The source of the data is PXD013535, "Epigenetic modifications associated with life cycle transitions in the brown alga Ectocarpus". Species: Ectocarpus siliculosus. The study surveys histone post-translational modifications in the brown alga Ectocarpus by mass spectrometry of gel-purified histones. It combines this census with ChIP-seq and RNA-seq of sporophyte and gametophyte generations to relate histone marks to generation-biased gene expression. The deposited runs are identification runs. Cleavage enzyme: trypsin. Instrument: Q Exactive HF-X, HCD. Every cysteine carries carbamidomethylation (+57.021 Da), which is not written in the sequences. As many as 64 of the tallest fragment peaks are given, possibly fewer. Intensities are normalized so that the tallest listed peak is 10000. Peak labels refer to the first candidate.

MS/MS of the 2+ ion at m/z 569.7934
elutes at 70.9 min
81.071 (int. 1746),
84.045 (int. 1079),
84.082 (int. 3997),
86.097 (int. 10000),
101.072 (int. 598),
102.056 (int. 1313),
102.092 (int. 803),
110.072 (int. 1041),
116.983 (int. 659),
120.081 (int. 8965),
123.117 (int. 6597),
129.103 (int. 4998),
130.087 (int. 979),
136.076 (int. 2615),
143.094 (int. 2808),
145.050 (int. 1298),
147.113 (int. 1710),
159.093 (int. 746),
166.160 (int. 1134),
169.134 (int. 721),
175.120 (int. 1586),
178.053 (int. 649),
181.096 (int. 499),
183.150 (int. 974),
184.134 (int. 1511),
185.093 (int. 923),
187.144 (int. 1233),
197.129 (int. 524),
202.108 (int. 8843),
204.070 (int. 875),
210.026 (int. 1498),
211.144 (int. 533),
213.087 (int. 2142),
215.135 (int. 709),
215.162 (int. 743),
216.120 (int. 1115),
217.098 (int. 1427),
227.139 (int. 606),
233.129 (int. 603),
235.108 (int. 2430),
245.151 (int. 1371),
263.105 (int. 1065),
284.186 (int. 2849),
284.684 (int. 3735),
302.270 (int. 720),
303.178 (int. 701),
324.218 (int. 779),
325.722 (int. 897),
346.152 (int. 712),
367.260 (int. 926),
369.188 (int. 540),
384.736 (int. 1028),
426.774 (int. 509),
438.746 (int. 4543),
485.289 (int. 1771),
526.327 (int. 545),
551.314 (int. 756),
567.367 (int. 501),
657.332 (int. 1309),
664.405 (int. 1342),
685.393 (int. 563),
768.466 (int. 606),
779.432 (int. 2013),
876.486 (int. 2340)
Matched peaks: 86.097 [immonium L/I], 120.081 [immonium F], 129.103 [y1-H2O], 438.746 [y8++], 84.082 [immonium K-NH3], 235.108 [a2], 876.486 [y8], 779.432 [y7], 147.113 [y1], 664.405 [y6], 263.105 [b2], 130.087 [y1-NH3]
Possible sequences: {"FDPDISFGIK": 0.99}
Molecular formula: C54H79N11O16; Calculated monoisotopic mass: 1137.5706 Da; Precursor error: +1.4 ppm; Matched intensity: 38%; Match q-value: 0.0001; Taxon: Ectocarpus siliculosus